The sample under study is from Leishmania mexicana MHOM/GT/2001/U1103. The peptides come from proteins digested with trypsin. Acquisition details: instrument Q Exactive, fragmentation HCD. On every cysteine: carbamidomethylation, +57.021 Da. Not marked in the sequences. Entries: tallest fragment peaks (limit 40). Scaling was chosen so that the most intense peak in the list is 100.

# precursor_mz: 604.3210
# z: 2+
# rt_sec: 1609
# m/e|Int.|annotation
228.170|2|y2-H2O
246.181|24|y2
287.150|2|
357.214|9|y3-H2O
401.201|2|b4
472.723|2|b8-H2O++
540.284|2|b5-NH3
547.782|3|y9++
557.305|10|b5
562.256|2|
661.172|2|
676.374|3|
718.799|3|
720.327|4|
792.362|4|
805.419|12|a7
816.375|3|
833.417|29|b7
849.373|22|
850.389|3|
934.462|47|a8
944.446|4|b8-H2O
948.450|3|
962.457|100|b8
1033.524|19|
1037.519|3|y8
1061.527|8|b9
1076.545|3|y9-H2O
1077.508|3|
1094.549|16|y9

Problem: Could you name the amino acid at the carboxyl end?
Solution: That is lysine (K).

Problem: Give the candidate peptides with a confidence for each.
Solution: LGTERFEEVK [99%]